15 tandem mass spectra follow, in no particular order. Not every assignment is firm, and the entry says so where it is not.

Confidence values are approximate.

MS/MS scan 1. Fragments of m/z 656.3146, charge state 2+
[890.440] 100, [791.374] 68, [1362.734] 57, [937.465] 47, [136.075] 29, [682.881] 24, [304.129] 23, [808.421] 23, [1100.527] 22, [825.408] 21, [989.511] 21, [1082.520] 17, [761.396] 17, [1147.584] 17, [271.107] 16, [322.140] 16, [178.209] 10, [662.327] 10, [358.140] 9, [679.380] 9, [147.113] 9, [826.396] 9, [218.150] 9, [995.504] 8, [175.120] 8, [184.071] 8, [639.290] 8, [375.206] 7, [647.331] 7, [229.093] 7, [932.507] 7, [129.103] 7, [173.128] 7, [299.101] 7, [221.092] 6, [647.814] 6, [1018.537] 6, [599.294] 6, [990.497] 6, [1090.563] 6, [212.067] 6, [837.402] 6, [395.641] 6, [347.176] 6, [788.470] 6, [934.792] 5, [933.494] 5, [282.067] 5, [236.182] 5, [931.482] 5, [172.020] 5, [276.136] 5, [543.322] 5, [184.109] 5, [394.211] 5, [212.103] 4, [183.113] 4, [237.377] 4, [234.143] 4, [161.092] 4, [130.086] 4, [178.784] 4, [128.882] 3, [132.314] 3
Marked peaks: 147.11 y1 +K | 218.15 y2 +A | 679.38 y6 | 808.42 y7 +E | 937.47 y8 +E | 1100.53 y9 +Y | 599.29 y10^2 +P | 212.10 b2 +NP | 129.10 y1-18 | 130.09 y1-17 | 1082.52 y9-18 | 358.14 b3-17 | 184.11 a2 | 347.18 a3 | 375.21 internal NFL | 136.08 Imm-Y
Sequence: NPYEESNFLAK
Chance of being right: 99%
Theoretical neutral mass: 1310.6143 Da | From protein: Probable multidrug resistance-associated protein lethal(2)03659 (LOC113493522, A0A7E5VGA4) | Taxon: Trichoplusia ni

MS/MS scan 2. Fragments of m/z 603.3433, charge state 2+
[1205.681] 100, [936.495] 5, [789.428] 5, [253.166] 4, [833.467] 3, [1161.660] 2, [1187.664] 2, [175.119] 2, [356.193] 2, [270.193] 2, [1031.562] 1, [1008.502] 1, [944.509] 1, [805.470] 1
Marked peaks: 175.12 y1 +R | 789.43 y7 | 936.50 y8 +F | 270.19 b2 +LR | 833.47 b7 | 1031.56 b9 +PT | 356.19 y3-17 | 253.17 b2-17 | 805.47 a7 | 1205.68 precursor
Sequence: LRFPFTAPTR
Chance of being right: 90%
Theoretical neutral mass: 1204.6717 Da | From protein: Large ribosomal subunit protein eL14 (LOC113496656, A0A7E5VUD1) | Taxon: Trichoplusia ni

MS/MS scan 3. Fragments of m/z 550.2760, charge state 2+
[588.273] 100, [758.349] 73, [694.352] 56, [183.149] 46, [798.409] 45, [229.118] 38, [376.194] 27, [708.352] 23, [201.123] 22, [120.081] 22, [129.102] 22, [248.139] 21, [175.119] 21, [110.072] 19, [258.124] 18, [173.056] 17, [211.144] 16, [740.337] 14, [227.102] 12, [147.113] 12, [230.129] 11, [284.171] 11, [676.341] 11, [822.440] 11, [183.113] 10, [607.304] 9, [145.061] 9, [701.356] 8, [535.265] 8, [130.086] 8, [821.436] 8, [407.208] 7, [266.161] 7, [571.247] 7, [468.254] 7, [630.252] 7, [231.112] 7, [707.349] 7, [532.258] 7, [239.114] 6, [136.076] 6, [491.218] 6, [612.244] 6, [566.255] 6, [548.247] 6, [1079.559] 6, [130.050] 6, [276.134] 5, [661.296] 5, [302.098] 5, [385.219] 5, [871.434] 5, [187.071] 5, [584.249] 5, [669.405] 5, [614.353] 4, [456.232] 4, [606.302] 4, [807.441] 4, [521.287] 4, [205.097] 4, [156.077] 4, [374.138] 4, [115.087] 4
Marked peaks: 147.11 y1 +K | 284.17 y2 +H | 385.22 y3 +T | 532.26 y4 +M[+15.9949] | 661.30 y5 +E | 758.35 y6 +P | 871.43 y7 +I | 229.12 b2 +LD | 129.10 y1-18 | 130.09 y1-17 | 266.16 y2-18 | 468.25 y4-64 | 694.35 y6-64 | 740.34 y6-18 | 201.12 a2 | 374.14 internal PEM[+15.9949] | 612.24 internal PEM[+15.9949]TH | 110.07 Imm-H
Sequence: LDIPEM[+15.9949]THK
Chance of being right: 99%
Theoretical neutral mass: 1098.5379 Da | From protein: ATP-citrate synthase (LOC118278502, A0A9R0F5G6) | Taxon: Spodoptera frugiperda

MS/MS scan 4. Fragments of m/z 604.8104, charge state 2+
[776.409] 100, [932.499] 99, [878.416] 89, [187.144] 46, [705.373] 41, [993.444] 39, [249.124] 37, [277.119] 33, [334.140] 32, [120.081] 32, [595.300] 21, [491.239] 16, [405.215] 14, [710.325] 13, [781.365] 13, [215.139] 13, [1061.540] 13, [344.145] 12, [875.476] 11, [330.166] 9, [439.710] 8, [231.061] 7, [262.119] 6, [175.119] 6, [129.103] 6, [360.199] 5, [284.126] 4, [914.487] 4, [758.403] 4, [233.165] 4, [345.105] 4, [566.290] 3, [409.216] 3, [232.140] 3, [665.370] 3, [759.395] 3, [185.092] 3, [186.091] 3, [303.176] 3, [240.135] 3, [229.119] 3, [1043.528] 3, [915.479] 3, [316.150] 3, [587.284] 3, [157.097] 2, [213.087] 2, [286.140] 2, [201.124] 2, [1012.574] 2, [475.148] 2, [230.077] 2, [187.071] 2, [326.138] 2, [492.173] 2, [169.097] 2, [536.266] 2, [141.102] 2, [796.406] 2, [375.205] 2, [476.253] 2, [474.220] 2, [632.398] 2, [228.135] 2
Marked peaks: 175.12 y1 +R | 232.14 y2 +G | 360.20 y3 +Q | 491.24 y4 +M | 705.37 y6 +TL | 776.41 y7 +A | 875.48 y8 +V | 932.50 y9 +G | 1061.54 y10 +E | 277.12 b2 +FE | 334.14 b3 +G | 758.40 y7-18 | 914.49 y9-18 | 915.48 y9-17 | 1043.53 y10-18 | 587.28 b6-18 | 249.12 a2 | 129.10 internal GV-28 | 157.10 internal GV | 187.07 internal EG | 187.14 internal TL-28 | 215.14 internal TL | 228.14 internal GVA | 286.14 internal EGV | 120.08 Imm-F
Sequence: FEGVATLMQGR
Chance of being right: 99%
Theoretical neutral mass: 1207.6019 Da

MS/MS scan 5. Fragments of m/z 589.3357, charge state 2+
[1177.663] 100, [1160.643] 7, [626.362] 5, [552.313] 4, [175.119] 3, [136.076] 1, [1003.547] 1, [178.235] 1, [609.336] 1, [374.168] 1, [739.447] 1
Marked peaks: 175.12 y1 +R | 552.31 y4 +IYT | 626.36 b5 | 739.45 b6 +I | 1003.55 b8 +YT | 609.34 b5-17 | 1177.66 precursor | 136.08 Imm-Y
Sequence: RQILDIYTR
Chance of being right: 90%
Theoretical neutral mass: 1176.6615 Da | From protein: ATPase family AAA domain-containing protein 2-like isoform X1 (LOC113497829, A0A7E5VYJ1) | Taxon: Trichoplusia ni

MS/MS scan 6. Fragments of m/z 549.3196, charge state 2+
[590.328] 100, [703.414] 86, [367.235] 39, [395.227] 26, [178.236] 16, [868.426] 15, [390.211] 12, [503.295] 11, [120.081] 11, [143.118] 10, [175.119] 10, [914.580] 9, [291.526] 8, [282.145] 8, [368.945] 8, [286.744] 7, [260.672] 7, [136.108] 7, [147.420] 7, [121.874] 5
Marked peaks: 175.12 y1 +R | 390.21 y3 +SQ | 503.30 y4 +L | 590.33 y5 +S | 703.41 y6 +L | 282.15 b3 +[-17.0265]-QIG | 395.23 b4 +L | 367.24 a4
Sequence: [-17.0265]-QIGLLSLSQR
Chance of being right: 99%
Theoretical neutral mass: 1096.6241 Da | From protein: Neuroblastoma-amplified sequence-like isoform X1 (LOC113496663, A0A7E5VUD7) | Taxon: Trichoplusia ni

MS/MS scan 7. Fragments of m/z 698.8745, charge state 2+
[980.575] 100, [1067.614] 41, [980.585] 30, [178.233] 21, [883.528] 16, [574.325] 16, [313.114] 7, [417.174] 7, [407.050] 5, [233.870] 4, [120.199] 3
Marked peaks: 574.33 y6 | 883.53 y9 +PLV | 980.58 y10 +P | 1067.61 y11 +S | 417.17 b4 | 313.11 b3-17
Sequence: NSQSPPLVATGPTK
Chance of being right: 90%
Theoretical neutral mass: 1395.7358 Da | From protein: BRISC complex subunit FAM175B-like (LOC113497959, A0A7E5VZ35) | Taxon: Trichoplusia ni

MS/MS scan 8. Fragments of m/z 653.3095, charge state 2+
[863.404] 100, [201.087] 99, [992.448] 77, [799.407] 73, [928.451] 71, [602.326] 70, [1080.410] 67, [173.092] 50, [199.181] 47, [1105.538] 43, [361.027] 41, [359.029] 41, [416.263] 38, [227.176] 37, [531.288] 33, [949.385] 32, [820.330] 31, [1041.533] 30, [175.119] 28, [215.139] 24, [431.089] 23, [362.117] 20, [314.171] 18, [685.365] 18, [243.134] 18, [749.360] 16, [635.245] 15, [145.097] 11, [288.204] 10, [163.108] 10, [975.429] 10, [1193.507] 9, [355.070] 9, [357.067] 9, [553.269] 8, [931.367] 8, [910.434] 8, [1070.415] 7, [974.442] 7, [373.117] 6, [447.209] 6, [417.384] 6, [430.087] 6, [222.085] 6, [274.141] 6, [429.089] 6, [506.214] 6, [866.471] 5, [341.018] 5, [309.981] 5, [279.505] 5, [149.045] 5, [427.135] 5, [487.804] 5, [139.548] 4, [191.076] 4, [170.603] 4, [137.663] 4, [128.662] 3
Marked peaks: 175.12 y1 +R | 288.20 y2 +L | 416.26 y3 +Q | 531.29 y4 +D | 602.33 y5 +A | 749.36 y6 +M[+15.9949] | 863.40 y7 +N | 992.45 y8 +E | 1105.54 y9 +L | 553.27 y9^2 | 201.09 b2 +AE | 314.17 b3 +L | 685.37 y6-64 | 799.41 y7-64 | 928.45 y8-64 | 974.44 y8-18 | 975.43 y8-17 | 1041.53 y9-64 | 173.09 a2 | 215.14 internal EL-28 | 243.13 internal EL
Sequence: AELENM[+15.9949]ADQLR
Chance of being right: 99%
Theoretical neutral mass: 1304.6031 Da

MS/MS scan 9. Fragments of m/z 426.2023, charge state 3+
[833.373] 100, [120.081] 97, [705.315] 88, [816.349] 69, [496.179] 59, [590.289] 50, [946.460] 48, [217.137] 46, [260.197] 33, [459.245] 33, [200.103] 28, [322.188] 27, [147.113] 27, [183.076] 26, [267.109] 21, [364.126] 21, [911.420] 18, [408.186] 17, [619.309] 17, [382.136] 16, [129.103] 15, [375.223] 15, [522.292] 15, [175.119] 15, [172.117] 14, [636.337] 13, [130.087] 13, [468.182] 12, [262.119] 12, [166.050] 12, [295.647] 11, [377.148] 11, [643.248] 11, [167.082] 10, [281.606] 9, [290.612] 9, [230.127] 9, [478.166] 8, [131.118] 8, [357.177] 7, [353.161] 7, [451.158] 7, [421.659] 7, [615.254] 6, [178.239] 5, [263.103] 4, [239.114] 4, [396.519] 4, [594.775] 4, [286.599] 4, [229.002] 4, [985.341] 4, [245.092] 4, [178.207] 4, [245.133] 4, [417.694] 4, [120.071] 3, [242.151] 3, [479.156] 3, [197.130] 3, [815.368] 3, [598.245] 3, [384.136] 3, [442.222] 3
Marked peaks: 175.12 y1 +R | 322.19 y2 +F | 459.25 y3 +H | 230.13 y3^2 | 590.29 y4 +M | 295.65 y4^2 | 705.32 y5 +D | 353.16 y5^2 | 833.37 y6 +Q | 946.46 y7 +L | 200.10 b2 +AQ | 442.22 y3-17 | 815.37 y6-18 | 816.35 y6-17 | 408.19 y6-18^2 | 594.78 y9-17^2 | 183.08 b2-17 | 217.14 internal ML-28 | 242.15 internal LQ | 245.13 internal ML | 357.18 internal LQD | 384.14 internal DMH | 120.08 Imm-F
Sequence: AQMLQDMHFR
Chance of being right: 99%
Theoretical neutral mass: 1275.5852 Da | From protein: Fragile X mental retardation syndrome-related protein 1 (LOC113496729, A0A7E5VU29) | Taxon: Trichoplusia ni

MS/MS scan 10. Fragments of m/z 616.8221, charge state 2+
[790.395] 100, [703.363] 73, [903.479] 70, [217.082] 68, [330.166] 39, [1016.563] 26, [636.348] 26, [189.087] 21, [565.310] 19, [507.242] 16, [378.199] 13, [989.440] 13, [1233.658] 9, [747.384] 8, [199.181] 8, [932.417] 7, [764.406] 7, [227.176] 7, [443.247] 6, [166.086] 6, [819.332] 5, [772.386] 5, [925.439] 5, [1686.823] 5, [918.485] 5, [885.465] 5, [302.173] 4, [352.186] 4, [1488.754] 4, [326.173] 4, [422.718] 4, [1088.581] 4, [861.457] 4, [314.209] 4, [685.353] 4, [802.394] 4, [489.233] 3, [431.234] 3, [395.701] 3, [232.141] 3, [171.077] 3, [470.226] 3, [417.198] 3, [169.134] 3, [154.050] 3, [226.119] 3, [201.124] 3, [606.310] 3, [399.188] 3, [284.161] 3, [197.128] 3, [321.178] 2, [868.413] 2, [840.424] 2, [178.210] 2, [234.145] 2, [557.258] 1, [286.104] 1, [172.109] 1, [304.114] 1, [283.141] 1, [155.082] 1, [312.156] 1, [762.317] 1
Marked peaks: 234.15 y2 +SK | 321.18 y3 +S | 378.20 y4 +G | 507.24 y5 +E | 606.31 y6 +V | 703.36 y7 +P | 352.19 y7^2 | 790.40 y8 +S | 395.70 y8^2 | 903.48 y9 +L | 1016.56 y10 +I | 217.08 b2 +SE | 330.17 b3 +I | 443.25 b4 +L | 489.23 y5-18 | 685.35 y7-18 | 772.39 y8-18 | 885.47 y9-18 | 312.16 b3-18 | 189.09 a2 | 302.17 a3 | 169.13 internal PV-28 | 197.13 internal PV | 199.18 internal IL-28 | 201.12 internal LS | 227.18 internal IL | 284.16 internal SPV | 314.21 internal ILS | 326.17 internal PVE | 470.23 internal PVEGS | 557.26 internal PVEGSS
Sequence: SEILSPVEGSSK
Chance of being right: 99%
Theoretical neutral mass: 1231.6296 Da | From protein: Uncharacterized protein LOC113504913 (LOC113504913, A0A7E5WSE6) | Taxon: Trichoplusia ni

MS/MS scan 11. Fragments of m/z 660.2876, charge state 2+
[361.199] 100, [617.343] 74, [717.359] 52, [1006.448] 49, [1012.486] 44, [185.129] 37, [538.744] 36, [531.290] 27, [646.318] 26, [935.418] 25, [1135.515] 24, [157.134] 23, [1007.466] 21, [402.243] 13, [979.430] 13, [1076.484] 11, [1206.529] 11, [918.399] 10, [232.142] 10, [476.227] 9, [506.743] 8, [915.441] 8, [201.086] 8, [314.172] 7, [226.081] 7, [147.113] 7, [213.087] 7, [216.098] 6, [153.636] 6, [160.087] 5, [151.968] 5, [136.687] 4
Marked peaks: 361.20 y2 +WR | 476.23 y3 +D | 979.43 y7 | 1076.48 y8 +P | 538.74 y8^2 | 1012.49 y8-64 | 506.74 y8-64^2 | 226.08 b2-18 | 216.10 a2
Sequence: ENPDM[+15.9949]QIDWR
Chance of being right: 99%
Theoretical neutral mass: 1318.5612 Da | From protein: Uncharacterized protein LOC113498285 (LOC113498285, A0A7E5W162) | Taxon: Trichoplusia ni

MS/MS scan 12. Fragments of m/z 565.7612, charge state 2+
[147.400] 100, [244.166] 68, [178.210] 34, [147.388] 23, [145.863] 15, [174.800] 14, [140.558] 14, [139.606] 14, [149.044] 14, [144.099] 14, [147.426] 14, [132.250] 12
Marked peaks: 244.17 y2 +PK
Sequence: HESTLGM[+15.9949]DPK
Chance of being right: 60%

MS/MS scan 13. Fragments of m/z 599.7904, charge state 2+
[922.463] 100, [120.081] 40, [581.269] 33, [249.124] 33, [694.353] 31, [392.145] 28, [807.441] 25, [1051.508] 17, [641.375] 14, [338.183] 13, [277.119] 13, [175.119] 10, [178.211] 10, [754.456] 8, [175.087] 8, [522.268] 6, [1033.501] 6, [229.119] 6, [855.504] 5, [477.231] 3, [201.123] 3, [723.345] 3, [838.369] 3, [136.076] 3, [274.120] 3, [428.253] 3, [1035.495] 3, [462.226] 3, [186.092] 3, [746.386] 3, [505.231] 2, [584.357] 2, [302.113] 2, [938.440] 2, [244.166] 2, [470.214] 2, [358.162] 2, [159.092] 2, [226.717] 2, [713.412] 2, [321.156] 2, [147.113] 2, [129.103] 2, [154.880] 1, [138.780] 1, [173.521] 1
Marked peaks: 175.12 y1 +R | 338.18 y2 +Y | 581.27 y4 +NE | 694.35 y5 +I | 807.44 y6 +L | 922.46 y7 +D | 1051.51 y8 +E | 277.12 b2 +FE | 392.15 b3 +D | 505.23 b4 +L | 321.16 y2-17 | 1033.50 y8-18 | 249.12 a2 | 201.12 internal DL-28 | 229.12 internal DL | 358.16 internal EDL | 120.08 Imm-F | 136.08 Imm-Y
Sequence: FEDLINEYR
Chance of being right: 99%
Theoretical neutral mass: 1197.5666 Da | From protein: 5-demethoxyubiquinone hydroxylase, mitochondrial (LOC113502156, A0A7E5WG20) | Taxon: Trichoplusia ni

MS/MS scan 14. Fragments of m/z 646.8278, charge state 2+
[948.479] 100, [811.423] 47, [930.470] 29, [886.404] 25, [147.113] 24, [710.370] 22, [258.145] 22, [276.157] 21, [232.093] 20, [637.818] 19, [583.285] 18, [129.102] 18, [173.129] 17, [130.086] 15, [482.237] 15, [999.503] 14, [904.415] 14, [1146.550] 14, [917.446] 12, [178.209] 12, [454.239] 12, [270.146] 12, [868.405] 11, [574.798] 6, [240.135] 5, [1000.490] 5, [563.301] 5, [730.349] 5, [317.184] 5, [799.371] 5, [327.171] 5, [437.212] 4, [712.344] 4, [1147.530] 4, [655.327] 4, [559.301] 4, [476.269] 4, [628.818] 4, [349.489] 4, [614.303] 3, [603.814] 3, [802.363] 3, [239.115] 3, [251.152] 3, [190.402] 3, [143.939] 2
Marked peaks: 147.11 y1 +K | 276.16 y2 +E | 476.27 y4 +SI | 563.30 y5 +S | 710.37 y6 +F | 811.42 y7 +T | 948.48 y8 +H | 574.80 y10^2 +SI | 232.09 b3 +SGS | 482.24 b5 +IH | 583.29 b6 +T | 730.35 b7 +F | 904.42 b9 +SS | 1146.55 b11 +IE | 129.10 y1-18 | 130.09 y1-17 | 258.15 y2-18 | 930.47 y8-18 | 327.17 b4-18 | 712.34 b7-18 | 799.37 b8-18 | 886.40 b9-18 | 999.50 b10-18 | 454.24 a5 | 637.82 precursor-18^2 | 239.12 internal HT | 251.15 internal IH
Sequence: SGSIHTFSSIEK
Chance of being right: 99%
Theoretical neutral mass: 1291.6408 Da | From protein: FACT complex subunit SSRP1 (LOC113501845, A0A7E5WEV0) | Taxon: Trichoplusia ni

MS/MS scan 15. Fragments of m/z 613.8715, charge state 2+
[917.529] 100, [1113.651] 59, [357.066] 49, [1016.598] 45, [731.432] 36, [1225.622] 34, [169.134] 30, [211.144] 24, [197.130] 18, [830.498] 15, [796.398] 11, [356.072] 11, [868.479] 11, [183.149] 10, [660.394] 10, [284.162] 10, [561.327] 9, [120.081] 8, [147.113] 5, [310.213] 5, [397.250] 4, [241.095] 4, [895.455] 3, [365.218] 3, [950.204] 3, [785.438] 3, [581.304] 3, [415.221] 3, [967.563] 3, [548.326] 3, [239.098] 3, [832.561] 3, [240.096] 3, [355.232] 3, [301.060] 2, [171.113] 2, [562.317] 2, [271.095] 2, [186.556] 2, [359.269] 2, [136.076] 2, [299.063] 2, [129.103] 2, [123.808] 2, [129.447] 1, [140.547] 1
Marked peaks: 147.11 y1 +K | 359.27 y3 +IV | 561.33 y5 +SD | 660.39 y6 +V | 731.43 y7 +A | 830.50 y8 +V | 917.53 y9 +S | 1016.60 y10 +V | 1113.65 y11 +P | 211.14 b2 +IP | 310.21 b3 +V | 397.25 b4 +S | 868.48 b9 | 129.10 y1-18 | 548.33 y11-18^2 | 183.15 a2 | 169.13 internal PV-28 | 171.11 internal VA | 197.13 internal PV | 284.16 internal PVS | 415.22 internal VSDI
Sequence: IPVSVAVSDIVK
Chance of being right: 99%
Theoretical neutral mass: 1225.7282 Da | From protein: Guanine nucleotide-binding protein subunit gamma-1 (LOC113497981, A0A7E5VZ81) | Taxon: Trichoplusia ni

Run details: Organisms in this study: Spodoptera frugiperda and Trichoplusia ni. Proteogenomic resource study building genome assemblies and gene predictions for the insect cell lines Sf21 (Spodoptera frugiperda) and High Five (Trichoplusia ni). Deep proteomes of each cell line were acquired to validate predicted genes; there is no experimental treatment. The protein sample was treated with trypsin for digestion. Fragments with a clear isotope pattern were recalculated as singly charged ions.